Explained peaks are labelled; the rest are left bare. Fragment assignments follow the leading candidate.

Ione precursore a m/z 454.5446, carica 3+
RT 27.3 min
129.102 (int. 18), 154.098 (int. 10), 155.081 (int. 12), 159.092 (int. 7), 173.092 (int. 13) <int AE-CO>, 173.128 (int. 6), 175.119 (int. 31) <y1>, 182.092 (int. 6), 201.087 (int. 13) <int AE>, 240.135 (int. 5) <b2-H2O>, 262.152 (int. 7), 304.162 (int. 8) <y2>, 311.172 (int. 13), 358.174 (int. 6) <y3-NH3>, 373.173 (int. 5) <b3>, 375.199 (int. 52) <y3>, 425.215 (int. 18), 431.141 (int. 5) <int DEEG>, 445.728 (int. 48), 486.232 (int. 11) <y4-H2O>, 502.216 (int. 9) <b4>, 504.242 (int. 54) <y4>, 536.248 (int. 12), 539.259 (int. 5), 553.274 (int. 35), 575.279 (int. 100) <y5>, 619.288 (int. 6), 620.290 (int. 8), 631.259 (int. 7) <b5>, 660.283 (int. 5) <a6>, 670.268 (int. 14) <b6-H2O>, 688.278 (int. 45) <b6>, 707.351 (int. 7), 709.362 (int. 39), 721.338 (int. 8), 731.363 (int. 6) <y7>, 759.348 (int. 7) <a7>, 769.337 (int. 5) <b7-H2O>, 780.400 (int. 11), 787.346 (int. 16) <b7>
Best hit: KEDEEGVAEAER (confidence 99%)
Mods: none; Calculated mass: 1360.6107 Da; Share of listed intensity explained: 60%; Bond coverage: 9 of 11; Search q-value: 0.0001; Protein: ESX-1 secretion-associated protein EspE (espE, P9WJD3); Location: 372-383; Species: Mycobacterium tuberculosis; Measured neutral mass: 1360.612 Da
Probable second peptide in the scan: QAGVQYSR, 2+, precursor 454.73. Ions: 262.152 y2 | 425.215 y3 | 553.274 y4 | 709.362 y6 | 780.400 y7

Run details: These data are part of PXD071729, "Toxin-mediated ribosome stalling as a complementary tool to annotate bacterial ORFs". Taxon: Mycobacterium tuberculosis H37Rv. enzyme=trypsin. Spectra were acquired on Orbitrap Eclipse.